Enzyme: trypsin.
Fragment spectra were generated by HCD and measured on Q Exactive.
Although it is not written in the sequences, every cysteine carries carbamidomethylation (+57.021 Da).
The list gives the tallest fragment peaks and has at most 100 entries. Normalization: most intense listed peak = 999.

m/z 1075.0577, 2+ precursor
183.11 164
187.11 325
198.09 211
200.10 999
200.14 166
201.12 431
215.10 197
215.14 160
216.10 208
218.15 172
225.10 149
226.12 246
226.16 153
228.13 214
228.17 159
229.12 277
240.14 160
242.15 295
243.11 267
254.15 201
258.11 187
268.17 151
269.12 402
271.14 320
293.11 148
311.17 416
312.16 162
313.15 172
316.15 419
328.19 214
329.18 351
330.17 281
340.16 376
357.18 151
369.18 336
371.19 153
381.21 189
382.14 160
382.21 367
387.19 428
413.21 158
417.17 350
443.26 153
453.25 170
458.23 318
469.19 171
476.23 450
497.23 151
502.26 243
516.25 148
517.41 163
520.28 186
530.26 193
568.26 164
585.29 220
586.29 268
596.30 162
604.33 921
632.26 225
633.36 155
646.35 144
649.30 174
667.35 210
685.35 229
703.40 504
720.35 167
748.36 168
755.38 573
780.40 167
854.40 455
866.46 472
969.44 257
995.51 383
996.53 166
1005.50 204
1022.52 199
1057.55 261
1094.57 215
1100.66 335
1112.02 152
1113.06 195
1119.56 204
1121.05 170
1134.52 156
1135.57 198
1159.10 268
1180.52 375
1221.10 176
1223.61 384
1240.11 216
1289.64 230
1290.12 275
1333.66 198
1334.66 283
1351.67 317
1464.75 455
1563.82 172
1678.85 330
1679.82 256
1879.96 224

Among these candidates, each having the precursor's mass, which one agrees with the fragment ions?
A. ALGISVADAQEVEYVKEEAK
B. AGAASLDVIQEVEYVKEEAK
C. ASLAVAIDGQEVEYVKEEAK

Which one? B, AGAASLDVIQEVEYVKEEAK. b and y ion matches: 10 for A, 16 for B and 9 for C.

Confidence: almost certain, 99%
Peak annotations: b3 at 200.10 | y2-H2O at 200.14 | y2-NH3 at 201.12 | y2 at 218.15 | b4 at 271.14 | internal SLD at 316.15 | internal LDV at 328.19 | y3-H2O at 329.18 | y3-NH3 at 330.17 | b5-H2O at 340.16 | internal QEV at 357.18 | internal KEE-H2O at 369.18 | internal IQE at 371.19 | internal KEE at 387.19 | b6-H2O at 453.25 | y4-H2O at 458.23 | y4 at 476.23 | b7-H2O at 568.26 | b7 at 586.29 | y5 at 604.33 | b8-H2O at 667.35 | b8 at 685.35 | y6 at 703.40 | y7 at 866.46 | y8 at 995.51 | y9 at 1094.57 | y10 at 1223.61 | y11-H2O at 1333.66 | y11-NH3 at 1334.66 | y11 at 1351.67 | y12 at 1464.75 | y13 at 1563.82 | y14 at 1678.85